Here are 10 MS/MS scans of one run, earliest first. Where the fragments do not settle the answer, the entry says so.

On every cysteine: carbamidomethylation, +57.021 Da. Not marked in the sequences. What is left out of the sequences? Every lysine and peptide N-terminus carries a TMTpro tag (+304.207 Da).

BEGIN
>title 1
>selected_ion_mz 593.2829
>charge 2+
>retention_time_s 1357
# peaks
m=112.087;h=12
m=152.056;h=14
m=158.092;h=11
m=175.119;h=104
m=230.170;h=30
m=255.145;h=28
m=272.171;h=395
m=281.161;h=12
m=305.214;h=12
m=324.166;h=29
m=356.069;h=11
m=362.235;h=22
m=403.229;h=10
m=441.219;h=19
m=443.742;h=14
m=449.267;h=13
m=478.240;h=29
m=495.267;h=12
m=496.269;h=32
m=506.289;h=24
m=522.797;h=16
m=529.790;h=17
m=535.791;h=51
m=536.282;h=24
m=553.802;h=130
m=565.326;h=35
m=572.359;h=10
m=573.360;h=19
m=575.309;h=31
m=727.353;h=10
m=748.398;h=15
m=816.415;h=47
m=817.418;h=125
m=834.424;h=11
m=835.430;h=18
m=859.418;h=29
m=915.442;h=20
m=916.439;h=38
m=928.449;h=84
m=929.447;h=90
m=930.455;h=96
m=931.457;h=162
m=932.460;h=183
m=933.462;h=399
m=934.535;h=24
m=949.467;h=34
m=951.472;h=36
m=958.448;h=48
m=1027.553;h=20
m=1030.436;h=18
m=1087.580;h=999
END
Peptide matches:
- GSGSPGS[Phospho]PR, 0.90
- GSGS[Phospho]PGSPR, 0.10
Too few site-determining ions to place the modification firmly.
Precursor error: +0.1 ppm
Bonds covered: 5 of 8
From protein: Codanin-1 (Cdan1, Q8CC12)
Precursor neutral mass: 1184.551 Da
Peaks accounted for, assuming the first: {"y1 +R": 175.119, "y2 +P": 272.171, "b1 +G": 362.235, "b2 +S": 449.267, "b3 +G": 506.289, "y1-NH3": 158.092, "y2-NH3": 255.145, "y5-H3PO4": 495.267, "b4-H2O": 575.309, "b7-H3PO4": 816.415, "Imm-R-NH3": 112.087, "cleaved tag": 305.214}

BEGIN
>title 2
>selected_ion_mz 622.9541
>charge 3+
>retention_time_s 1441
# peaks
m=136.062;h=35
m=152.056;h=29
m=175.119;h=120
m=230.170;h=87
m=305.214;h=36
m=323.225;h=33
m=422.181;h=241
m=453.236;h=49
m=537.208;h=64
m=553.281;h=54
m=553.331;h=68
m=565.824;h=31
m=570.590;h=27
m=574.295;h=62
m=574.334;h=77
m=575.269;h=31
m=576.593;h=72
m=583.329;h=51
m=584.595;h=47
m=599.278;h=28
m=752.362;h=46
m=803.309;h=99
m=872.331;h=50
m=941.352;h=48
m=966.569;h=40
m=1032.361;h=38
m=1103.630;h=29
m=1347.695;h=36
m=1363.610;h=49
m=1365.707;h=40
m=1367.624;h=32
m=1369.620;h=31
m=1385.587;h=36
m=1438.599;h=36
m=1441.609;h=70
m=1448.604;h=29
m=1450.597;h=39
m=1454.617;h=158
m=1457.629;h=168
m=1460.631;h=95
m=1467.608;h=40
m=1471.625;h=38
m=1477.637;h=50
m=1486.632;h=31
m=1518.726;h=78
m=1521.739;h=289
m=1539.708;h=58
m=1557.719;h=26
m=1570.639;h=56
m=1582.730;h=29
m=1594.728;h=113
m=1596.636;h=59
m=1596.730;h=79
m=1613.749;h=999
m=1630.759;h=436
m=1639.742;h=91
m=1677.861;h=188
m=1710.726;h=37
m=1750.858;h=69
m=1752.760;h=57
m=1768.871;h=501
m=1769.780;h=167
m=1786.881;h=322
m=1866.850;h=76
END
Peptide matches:
- KCS[Phospho]HEDCSR, 0.90
Precursor error: -0.3 ppm
Bonds covered: 4 of 8
From protein: Protein PML (Pml, Q60953)
Precursor neutral mass: 1865.840 Da
Peaks accounted for: {"y1 +R": 175.119, "y3 +CS": 422.181, "y4 +D": 537.208, "y6 +HE": 803.309, "y7-H3PO4": 872.331, "y8-H3PO4": 1032.361, "b3-H3PO4": 966.569, "b4-H3PO4": 1103.630, "b6-H3PO4": 1347.695, "b8-H3PO4": 1594.728, "precursor": 1866.850, "cleaved tag": 305.214}

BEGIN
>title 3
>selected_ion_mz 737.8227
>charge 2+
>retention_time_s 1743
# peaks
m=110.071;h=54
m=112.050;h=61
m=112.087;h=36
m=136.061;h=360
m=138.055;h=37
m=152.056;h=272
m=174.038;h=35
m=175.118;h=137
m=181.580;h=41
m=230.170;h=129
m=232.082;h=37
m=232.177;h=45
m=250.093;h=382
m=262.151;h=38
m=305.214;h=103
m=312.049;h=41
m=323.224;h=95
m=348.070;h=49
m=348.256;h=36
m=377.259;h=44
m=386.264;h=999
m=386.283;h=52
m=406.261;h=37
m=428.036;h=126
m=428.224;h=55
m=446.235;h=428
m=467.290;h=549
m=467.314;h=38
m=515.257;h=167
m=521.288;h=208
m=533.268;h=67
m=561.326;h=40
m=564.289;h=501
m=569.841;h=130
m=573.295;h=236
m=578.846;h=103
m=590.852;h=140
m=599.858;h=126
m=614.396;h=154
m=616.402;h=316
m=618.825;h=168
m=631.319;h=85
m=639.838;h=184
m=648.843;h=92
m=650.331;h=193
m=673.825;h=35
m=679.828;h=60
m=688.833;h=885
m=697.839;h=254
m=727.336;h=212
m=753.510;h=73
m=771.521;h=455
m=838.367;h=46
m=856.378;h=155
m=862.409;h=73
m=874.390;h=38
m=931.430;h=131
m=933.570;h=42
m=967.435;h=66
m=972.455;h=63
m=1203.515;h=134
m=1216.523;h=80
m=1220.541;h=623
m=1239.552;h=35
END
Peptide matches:
- TDEPDS[Phospho]PSSR, 0.99
Precursor error: -0.1 ppm
Bonds covered: 7 of 9
From protein: Dixin (Dixdc1, Q80Y83)
Precursor neutral mass: 1473.631 Da
Peaks accounted for: {"y1 +R": 175.118, "y2 +S": 262.151, "y4 +PS": 446.235, "b1 +T": 406.261, "b2 +D": 521.288, "b3 +E": 650.331, "b5 +PD": 862.409, "y4-H2O": 428.224, "y5-H3PO4": 515.257, "y7-H3PO4": 727.336, "y8-H3PO4": 856.378, "b6-H3PO4": 931.430, "precursor-H3PO4^2": 688.833, "Imm-R-NH3": 112.087, "cleaved tag": 305.214}

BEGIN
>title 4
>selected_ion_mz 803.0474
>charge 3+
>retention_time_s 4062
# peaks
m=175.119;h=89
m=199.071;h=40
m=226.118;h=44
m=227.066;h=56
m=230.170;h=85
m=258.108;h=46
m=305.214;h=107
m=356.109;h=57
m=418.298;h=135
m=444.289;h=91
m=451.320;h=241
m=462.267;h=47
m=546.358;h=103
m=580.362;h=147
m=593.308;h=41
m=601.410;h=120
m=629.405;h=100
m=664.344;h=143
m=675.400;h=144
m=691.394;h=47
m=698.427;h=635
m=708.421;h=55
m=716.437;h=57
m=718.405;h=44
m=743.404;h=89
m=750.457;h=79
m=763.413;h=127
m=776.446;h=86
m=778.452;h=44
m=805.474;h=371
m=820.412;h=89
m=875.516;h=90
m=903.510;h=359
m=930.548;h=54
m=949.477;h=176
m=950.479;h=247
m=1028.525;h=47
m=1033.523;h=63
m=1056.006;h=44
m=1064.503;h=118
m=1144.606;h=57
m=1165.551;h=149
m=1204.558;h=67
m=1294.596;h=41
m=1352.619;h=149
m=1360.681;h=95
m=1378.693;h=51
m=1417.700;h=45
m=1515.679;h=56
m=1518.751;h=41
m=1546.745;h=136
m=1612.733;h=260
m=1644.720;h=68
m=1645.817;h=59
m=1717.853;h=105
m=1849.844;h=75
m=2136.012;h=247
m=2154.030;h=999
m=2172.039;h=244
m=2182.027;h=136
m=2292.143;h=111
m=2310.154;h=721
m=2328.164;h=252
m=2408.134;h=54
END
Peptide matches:
- RPAS[Phospho]PYGETDGEVAMVTSR, 0.98
Precursor error: -0.3 ppm
Bonds covered: 11 of 18
From protein: Transcription factor SOX-5 (Sox5, P35710)
Precursor neutral mass: 2406.120 Da
Peaks accounted for: {"y1 +R": 175.119, "y4 +VTS": 462.267, "y5 +M": 593.308, "y6 +A": 664.344, "y7 +V": 763.413, "y9 +GE": 949.477, "y10 +D": 1064.503, "y11 +T": 1165.551, "y12 +E": 1294.596, "b3 +RPA": 629.405, "b11": 1515.679, "b12 +E": 1644.720, "b4-H3PO4": 698.427, "b8-H3PO4": 1144.606, "b10-H3PO4": 1360.681, "b11-H3PO4": 1417.700, "b12-H3PO4": 1546.745, "b13-H3PO4": 1645.817, "a3": 601.410, "cleaved tag": 305.214}

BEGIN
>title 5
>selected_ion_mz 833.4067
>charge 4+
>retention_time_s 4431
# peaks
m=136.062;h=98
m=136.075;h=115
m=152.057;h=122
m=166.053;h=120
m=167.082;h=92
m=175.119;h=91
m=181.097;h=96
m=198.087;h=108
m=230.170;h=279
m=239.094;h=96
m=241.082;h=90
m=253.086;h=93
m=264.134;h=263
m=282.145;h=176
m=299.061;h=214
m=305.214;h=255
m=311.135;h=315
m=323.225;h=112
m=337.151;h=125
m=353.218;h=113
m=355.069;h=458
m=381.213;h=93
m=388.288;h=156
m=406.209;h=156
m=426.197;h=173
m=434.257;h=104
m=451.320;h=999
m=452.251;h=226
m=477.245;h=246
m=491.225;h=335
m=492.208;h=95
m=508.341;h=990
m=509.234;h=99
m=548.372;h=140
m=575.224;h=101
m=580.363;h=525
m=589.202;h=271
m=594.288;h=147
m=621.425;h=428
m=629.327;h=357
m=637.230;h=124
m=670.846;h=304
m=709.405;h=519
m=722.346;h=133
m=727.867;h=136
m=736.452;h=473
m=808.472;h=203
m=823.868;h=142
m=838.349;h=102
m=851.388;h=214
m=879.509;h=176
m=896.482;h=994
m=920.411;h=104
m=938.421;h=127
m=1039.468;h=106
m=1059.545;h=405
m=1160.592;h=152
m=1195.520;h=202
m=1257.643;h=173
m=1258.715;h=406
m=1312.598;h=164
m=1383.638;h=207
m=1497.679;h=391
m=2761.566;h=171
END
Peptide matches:
- ECQESTSSVANPS[Phospho]PAAAPPSVAVEEK, 0.80
- ECQESTSSVANPSPAAAPPS[Phospho]VAVEEK, 0.20
Too few site-determining ions to place the modification firmly.
From protein: Splicing factor, suppressor of white-apricot homolog (Sfswap, Q3USH5)
Precursor neutral mass: 3329.598 Da
Peaks accounted for, assuming the first: {"y1 +K": 451.320, "y2 +E": 580.363, "y3 +E": 709.405, "y4 +V": 808.472, "y5 +A": 879.509, "y18^2": 1059.545, "b1 +E": 434.257, "b2 +C": 594.288, "b3 +Q": 722.346, "b4 +E": 851.388, "b5 +S": 938.421, "b6 +T": 1039.468, "b9 +SSV": 1312.598, "b10 +A": 1383.638, "b11 +N": 1497.679, "b5-H2O": 920.411, "b8-H2O": 1195.520, "int. PPS-H2O": 264.134, "int. PPS": 282.145, "int. PPSV": 381.213, "int. PPSVA": 452.251, "int. PS[Phospho]PAAA": 575.224, "cleaved tag": 305.214}

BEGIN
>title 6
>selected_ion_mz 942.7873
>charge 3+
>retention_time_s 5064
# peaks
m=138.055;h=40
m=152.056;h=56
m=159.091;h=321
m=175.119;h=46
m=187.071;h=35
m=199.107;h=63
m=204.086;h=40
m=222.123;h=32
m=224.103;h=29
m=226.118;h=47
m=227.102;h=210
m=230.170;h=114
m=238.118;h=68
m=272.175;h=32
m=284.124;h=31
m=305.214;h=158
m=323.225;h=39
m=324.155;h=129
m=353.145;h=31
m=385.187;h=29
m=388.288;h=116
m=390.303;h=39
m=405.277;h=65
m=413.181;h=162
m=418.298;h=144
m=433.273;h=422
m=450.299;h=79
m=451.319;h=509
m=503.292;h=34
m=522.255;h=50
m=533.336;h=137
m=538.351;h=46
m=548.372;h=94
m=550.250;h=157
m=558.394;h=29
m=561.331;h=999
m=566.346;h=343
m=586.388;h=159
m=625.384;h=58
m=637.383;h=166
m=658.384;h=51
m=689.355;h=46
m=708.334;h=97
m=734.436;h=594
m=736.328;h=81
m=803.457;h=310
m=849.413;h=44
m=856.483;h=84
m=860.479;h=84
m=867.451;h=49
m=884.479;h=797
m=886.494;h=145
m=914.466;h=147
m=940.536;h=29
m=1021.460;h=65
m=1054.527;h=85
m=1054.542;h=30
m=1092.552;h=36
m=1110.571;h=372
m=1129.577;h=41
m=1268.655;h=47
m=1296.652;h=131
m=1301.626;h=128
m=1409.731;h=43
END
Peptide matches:
- QQPPEPEWIGDGEGTS[Phospho]PADK, 0.98
Precursor error: -0.2 ppm
Bonds covered: 11 of 19
From protein: ATP-binding cassette sub-family F member 1 (Abcf1, Q6P542)
Precursor neutral mass: 2825.340 Da
Peaks accounted for: {"y1 +K": 451.319, "y2 +D": 566.346, "y3 +A": 637.383, "y4 +P": 734.436, "b1 +Q": 433.273, "b2 +Q": 561.331, "b3 +P": 658.384, "b5 +PE": 884.479, "b7 +PE": 1110.571, "b8 +W": 1296.652, "b9 +I": 1409.731, "y5-H3PO4": 803.457, "b5-NH3": 867.451, "a1": 405.277, "a2": 533.336, "a5": 856.483, "a8": 1268.655, "int. GE": 187.071, "int. PE-CO": 199.107, "int. QP": 226.118, "int. PE": 227.102, "int. PAD": 284.124, "int. PPE": 324.155, "int. PEW": 413.181, "int. PPEPE": 550.250, "int. PPEPEW": 736.328, "Imm-W": 159.091, "cleaved tag": 305.214}

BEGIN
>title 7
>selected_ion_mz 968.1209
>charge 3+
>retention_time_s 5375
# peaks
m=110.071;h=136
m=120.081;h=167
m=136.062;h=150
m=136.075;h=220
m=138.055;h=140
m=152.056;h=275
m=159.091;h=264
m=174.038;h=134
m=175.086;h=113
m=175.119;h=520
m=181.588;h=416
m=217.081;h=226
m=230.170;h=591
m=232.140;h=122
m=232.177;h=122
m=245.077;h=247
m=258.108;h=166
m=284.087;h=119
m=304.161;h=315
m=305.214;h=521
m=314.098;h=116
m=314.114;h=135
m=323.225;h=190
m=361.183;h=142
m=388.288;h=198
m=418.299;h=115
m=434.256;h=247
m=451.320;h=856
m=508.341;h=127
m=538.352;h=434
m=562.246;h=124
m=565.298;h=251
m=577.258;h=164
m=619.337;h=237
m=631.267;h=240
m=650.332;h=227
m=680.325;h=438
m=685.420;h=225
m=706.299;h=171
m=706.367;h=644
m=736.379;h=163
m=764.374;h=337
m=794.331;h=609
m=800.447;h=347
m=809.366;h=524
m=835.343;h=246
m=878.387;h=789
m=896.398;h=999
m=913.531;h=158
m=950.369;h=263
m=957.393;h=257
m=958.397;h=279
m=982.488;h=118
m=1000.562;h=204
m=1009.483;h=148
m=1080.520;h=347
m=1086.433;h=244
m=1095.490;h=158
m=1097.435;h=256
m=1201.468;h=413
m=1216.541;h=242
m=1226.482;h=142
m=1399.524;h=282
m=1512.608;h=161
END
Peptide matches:
- GQESSS[Phospho]DQEQVDVESIDFSK, 0.45
- GQESS[Phospho]SDQEQVDVESIDFSK, 0.40
Too few site-determining ions to place the modification firmly.
From protein: Chromosome alignment-maintaining phosphoprotein 1 (Champ1, Q8K327)
Precursor neutral mass: 2901.341 Da
Peaks accounted for, assuming the first: {"y1 +K": 451.320, "y2 +S": 538.352, "y3 +F": 685.420, "y4 +D": 800.447, "y5 +I": 913.531, "y6 +S": 1000.562, "b3 +GQE": 619.337, "b4 +S": 706.367, "Imm-F": 120.081, "cleaved tag": 305.214}

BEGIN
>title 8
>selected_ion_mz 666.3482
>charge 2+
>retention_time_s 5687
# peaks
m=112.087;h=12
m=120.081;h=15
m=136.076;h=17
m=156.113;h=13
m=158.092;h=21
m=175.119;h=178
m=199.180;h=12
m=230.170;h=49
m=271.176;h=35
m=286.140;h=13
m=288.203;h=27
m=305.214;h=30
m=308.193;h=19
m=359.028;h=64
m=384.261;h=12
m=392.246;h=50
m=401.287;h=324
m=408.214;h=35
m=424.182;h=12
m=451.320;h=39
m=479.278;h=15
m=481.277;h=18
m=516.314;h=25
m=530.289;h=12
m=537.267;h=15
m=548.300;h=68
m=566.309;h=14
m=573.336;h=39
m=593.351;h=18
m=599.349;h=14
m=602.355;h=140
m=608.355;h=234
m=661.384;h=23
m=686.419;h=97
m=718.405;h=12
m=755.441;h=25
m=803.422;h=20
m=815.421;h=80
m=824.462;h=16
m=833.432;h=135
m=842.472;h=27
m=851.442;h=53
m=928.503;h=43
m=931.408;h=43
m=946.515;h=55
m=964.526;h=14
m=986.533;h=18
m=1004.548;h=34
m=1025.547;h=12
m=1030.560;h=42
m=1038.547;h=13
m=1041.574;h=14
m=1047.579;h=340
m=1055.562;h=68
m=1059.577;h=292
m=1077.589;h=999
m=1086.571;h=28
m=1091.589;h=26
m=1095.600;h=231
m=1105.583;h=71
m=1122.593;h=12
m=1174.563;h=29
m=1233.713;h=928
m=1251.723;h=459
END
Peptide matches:
- SSS[Phospho]LGDLLR, 0.98
Precursor error: +0.0 ppm
Bonds covered: 8 of 8
From protein: Pleckstrin homology domain-containing family O member 2 (Plekho2, Q8K124)
Precursor neutral mass: 1330.682 Da
Peaks accounted for: {"y1 +R": 175.119, "y2 +L": 288.203, "y3 +L": 401.287, "y4 +D": 516.314, "y5 +G": 573.336, "y6 +L": 686.419, "b1 +S": 392.246, "b2 +S": 479.278, "b6": 931.408, "y1-NH3": 158.092, "y2-NH3": 271.176, "y3-NH3": 384.261, "y7-H3PO4": 755.441, "y8-H3PO4": 842.472, "b3-H3PO4": 548.300, "b4-H3PO4": 661.384, "b5-H3PO4": 718.405, "b6-H3PO4": 833.432, "b7-H3PO4": 946.515, "int. LGD": 286.140, "Imm-R-NH3": 112.087, "cleaved tag": 305.214}

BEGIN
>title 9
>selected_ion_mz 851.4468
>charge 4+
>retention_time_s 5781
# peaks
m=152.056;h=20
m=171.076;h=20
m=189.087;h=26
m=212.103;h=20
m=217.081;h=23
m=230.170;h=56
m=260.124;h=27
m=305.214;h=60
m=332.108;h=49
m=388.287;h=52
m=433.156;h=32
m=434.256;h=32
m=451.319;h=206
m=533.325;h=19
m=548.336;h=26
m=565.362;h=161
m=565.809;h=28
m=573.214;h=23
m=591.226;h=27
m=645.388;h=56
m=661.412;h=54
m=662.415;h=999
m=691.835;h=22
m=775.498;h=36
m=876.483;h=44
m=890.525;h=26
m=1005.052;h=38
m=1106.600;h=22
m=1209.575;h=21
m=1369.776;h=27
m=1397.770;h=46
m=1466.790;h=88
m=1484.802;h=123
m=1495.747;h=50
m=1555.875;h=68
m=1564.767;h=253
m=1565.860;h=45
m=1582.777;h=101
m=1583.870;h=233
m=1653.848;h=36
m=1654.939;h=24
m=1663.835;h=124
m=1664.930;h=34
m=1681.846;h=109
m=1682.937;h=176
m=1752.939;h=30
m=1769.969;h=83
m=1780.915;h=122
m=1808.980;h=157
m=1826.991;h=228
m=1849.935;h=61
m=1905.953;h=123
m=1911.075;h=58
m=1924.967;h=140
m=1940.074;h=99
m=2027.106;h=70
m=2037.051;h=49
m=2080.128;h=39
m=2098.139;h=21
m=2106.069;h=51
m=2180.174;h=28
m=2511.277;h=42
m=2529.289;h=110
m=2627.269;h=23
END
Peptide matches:
- EVSSRPST[Phospho]PGLSVVSGISATSEDIPNK, 0.40
- EVS[Phospho]SRPSTPGLSVVSGISATSEDIPNK, 0.20
- EVSS[Phospho]RPSTPGLSVVSGISATSEDIPNK, 0.20
- EVSSRPS[Phospho]TPGLSVVSGISATSEDIPNK, 0.15
Too few site-determining ions to place the modification firmly.
From protein: GTPase-activating protein and VPS9 domain-containing protein 1 (Gapvd1, Q6PAR5)
Precursor neutral mass: 3401.758 Da
Peaks accounted for, assuming the first: {"y1 +K": 451.319, "y2 +N": 565.362, "y3 +P": 662.415, "y4 +I": 775.498, "y5 +D": 890.525, "y7 +SE": 1106.600, "b1 +E": 434.256, "b2 +V": 533.325, "b10^2": 691.835, "b11 +L": 1495.747, "b12 +S": 1582.777, "b13 +V": 1681.846, "b14 +V": 1780.915, "b16 +SG": 1924.967, "y2-NH3": 548.336, "y3-NH3": 645.388, "b8-H3PO4^2": 565.809, "b11-H3PO4": 1397.770, "b12-H3PO4": 1484.802, "b12-H2O": 1564.767, "b13-H3PO4": 1583.870, "b13-H2O": 1663.835, "b14-H3PO4": 1682.937, "b15-H3PO4": 1769.969, "b15-H2O": 1849.935, "b16-H3PO4": 1826.991, "b17-H3PO4": 1940.074, "b18-H3PO4": 2027.106, "b19-H3PO4": 2098.139, "a13": 1653.848, "int. TS-H2O": 171.076, "int. TS": 189.087, "int. PN": 212.103, "int. SE": 217.081, "int. SAT": 260.124, "int. SED": 332.108, "int. TSED": 433.156, "cleaved tag": 305.214}

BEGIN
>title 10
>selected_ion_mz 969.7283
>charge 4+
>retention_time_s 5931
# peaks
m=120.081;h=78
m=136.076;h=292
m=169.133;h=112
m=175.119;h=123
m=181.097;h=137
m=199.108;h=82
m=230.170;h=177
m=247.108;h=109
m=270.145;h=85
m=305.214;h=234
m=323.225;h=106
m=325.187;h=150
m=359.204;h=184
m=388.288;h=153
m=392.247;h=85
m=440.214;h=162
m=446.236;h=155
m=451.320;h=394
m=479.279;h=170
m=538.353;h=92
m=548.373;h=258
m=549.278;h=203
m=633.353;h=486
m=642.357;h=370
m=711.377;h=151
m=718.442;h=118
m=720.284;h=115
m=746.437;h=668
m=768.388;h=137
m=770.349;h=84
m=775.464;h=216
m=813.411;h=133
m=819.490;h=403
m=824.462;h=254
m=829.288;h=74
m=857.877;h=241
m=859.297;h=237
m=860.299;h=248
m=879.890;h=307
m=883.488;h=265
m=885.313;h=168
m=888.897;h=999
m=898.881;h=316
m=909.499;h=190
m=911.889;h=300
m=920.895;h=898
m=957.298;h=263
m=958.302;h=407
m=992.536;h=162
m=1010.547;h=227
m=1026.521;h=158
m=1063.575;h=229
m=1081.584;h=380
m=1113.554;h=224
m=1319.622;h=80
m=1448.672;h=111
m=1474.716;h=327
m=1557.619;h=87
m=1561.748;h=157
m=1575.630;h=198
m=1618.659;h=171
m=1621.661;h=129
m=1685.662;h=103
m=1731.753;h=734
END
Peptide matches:
- SSPGLYTAPVQDSLQPTAVSPTYSSDIS[Phospho]PVSPSR, 0.99
Precursor error: +0.1 ppm
Bonds covered: 11 of 33
From protein: Synaptopodin (Synpo, Q8CC35)
Precursor neutral mass: 3874.884 Da
Peaks accounted for: {"y1 +R": 175.119, "y3 +PS": 359.204, "y4 +S": 446.236, "y6 +PV": 642.357, "b1 +S": 392.247, "b2 +S": 479.279, "b4 +PG": 633.353, "b5 +L": 746.437, "b6 +Y": 909.499, "b7 +T": 1010.547, "b8 +A": 1081.584, "y7-H3PO4": 711.377, "y8-H3PO4": 824.462, "y10-H3PO4": 1026.521, "y11-H3PO4": 1113.554, "y14-H3PO4": 1474.716, "y15-H3PO4": 1561.748, "b7-H2O": 992.536, "b8-H2O": 1063.575, "a5": 718.442, "int. TAP": 270.145, "int. PVQ": 325.187, "int. PVQD": 440.214, "Imm-Y": 136.076, "cleaved tag": 305.214}

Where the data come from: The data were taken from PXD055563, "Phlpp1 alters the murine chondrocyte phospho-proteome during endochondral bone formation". Organism: Mus musculus. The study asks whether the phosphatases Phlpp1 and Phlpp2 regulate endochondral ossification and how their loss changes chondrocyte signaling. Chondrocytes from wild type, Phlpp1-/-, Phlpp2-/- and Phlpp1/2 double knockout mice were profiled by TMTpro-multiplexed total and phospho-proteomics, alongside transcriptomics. Sample conditions: material: chondrocytes; extract: phosphopeptide enriched (Fe-NTA); fraction: 09. Digestion of the proteins employed trypsin. Recorded on Orbitrap Fusion Lumos.